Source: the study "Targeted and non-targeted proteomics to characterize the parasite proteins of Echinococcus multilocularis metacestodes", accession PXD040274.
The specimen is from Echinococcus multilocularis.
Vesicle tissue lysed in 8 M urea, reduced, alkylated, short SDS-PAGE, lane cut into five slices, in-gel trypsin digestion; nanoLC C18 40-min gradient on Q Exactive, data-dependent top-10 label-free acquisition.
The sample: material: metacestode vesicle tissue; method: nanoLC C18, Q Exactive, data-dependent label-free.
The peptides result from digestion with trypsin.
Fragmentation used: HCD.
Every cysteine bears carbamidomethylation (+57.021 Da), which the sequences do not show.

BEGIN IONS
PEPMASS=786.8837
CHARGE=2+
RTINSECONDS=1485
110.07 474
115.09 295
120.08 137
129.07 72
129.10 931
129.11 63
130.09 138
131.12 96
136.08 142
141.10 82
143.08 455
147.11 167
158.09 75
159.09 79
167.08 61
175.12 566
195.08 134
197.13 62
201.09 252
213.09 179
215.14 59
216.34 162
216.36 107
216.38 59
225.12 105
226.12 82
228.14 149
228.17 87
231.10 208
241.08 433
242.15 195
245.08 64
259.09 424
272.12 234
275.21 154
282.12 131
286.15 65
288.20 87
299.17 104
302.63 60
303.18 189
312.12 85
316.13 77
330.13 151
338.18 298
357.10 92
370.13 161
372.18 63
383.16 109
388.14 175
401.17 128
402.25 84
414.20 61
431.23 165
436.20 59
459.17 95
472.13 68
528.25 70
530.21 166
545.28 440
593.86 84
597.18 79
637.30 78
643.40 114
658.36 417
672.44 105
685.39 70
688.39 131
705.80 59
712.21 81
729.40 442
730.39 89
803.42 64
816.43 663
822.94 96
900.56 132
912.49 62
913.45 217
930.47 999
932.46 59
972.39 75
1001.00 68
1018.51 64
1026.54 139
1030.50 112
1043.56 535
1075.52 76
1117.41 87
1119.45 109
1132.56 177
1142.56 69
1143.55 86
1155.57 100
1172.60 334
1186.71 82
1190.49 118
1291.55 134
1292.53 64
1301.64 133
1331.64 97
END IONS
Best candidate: AAEEELNSALNQQR
ID confidence: 0.99
Next best: none
Modifications: none; Formula: C63H105N21O26; Calculated mass: 1571.7540 Da; Error: -0.7 ppm; Matched intensity: 54%; Protein: Cytoskeleton associated protein CAP Gly (EmuJ_000804800, A0A068Y7L4); Position in protein: 457-470; Protein's organism: Echinococcus multilocularis; Observed mass: 1571.753 Da; Stretches of unproven order: none
Matched peaks: y(1) (175.12), y(2) (303.18), y(3) (431.23), y(4) (545.28), y(5) (658.36), y(6) (729.40), y(7) (816.43), y(8) (930.47), y(9) (1043.56), y(10) (1172.60), y(11) (1301.64), b(2) (143.08), b(3) (272.12), b(4) (401.17), b(5) (530.21), y(1)-NH3 (158.09), y(4)-NH3 (528.25), y(8)-NH3 (913.45), y(9)-NH3 (1026.54), y(10)-NH3 (1155.57), a(2) (115.09), int AE (201.09), int LN (228.14), int EE-CO (231.10), int EE-H2O (241.08), int EE (259.09), int ALN (299.17), int AEE-H2O (312.12), int AEE (330.13), int EEE-H2O (370.13), int EEL (372.18), int EEE (388.14), int AEEE (459.17), R immonium (129.11)